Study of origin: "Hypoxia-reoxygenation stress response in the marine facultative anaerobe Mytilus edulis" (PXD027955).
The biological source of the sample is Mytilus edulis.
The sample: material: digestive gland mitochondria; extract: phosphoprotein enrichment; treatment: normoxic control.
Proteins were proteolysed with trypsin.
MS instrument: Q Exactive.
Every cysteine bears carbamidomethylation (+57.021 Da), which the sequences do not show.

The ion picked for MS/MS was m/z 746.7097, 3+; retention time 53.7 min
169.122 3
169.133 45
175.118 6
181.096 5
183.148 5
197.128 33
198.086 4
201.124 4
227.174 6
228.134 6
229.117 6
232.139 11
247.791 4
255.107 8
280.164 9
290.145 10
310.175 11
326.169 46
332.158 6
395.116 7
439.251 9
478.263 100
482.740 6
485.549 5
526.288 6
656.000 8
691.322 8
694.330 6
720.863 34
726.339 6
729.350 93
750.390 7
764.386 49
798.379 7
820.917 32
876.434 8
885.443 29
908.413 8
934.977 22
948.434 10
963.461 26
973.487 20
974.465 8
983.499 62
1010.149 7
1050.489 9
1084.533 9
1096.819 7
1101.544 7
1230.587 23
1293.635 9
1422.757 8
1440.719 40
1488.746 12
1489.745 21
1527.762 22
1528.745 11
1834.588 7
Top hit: GSQPVEISPIEQSHRDPAYK
Posterior probability: 99%
Modifications: none
Elemental formula: C97H152N28O33
Matched intensity: 67%
Backbone bonds with an ion: 12 of 19
Species: Mytilus edulis
Matched peaks: 310.175 (y2), 478.263 (y4), 973.487 (y8), 1101.544 (y9), 1230.587 (y10), 1440.719 (y12), 720.863 (y12^2+), 1527.762 (y13), 764.386 (y13^2+), 820.917 (y14^2+), 885.443 (y15^2+), 934.977 (y16^2+), 983.499 (y17^2+), 656.000 (y17^3+), 1489.745 (b14), 1084.533 (y9-NH3), 876.434 (y15-H2O^2+), 255.107 (b3-H2O), 694.330 (b7-NH3), 169.133 (int PV-CO), 197.128 (int PV), 201.124 (int IS), 229.117 (int VE), 326.169 (int PVE), 332.158 (int PAY), 439.251 (int PVEI), 526.288 (int PVEIS)